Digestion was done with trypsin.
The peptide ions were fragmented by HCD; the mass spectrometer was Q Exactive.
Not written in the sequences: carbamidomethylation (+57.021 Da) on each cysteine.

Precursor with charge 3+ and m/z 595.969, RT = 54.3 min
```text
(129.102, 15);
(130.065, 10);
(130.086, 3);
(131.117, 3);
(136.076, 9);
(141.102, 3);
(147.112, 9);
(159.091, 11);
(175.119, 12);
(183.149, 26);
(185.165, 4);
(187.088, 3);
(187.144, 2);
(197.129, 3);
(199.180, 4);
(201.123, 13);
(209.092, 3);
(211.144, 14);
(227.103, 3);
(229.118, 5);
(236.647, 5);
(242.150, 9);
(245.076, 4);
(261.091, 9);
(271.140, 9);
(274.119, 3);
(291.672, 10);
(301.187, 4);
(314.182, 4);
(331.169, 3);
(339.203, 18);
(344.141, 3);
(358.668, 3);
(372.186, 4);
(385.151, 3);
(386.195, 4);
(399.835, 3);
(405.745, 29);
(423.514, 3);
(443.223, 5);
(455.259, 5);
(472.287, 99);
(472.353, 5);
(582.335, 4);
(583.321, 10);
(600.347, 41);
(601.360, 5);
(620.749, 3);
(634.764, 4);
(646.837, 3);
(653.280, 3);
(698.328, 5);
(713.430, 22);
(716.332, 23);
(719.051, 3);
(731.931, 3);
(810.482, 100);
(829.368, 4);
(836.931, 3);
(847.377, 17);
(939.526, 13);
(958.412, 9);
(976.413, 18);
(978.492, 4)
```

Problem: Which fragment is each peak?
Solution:
175.12  y1
472.29  y4
236.65  y4++
600.35  y5
713.43  y6
810.48  y7
405.75  y7++
939.53  y8
314.18  b2
443.22  b3
716.33  b5
358.67  b5++
847.38  b6
976.41  b7
455.26  y4-NH3
582.34  y5-H2O
583.32  y5-NH3
291.67  y5-H2O++
698.33  b5-H2O
829.37  b6-H2O
958.41  b7-H2O
183.15  PL-CO internal
201.12  TV internal
209.09  EP-H2O internal
211.14  PL internal
227.10  EP internal
242.15  LQ internal
261.09  ME internal
274.12  SW internal
339.20  PLQ internal
372.19  K(gg)E internal
159.09  imm(W)

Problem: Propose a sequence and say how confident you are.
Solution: AK(gg)ESWMEPLQPTVR (prob. 0.99)

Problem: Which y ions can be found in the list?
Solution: y1, y4, y5, y6, y7 and y8.

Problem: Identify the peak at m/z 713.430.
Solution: Peak at m/z 713.430, assigned y6: the last 6 residues (LQPTVR), charge 1+.

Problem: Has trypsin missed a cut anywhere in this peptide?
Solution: No missed cleavages.

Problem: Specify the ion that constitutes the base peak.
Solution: The peak at m/z 810.482 comes from y7, that is, the last 7 residues (PLQPTVR), charge 1+.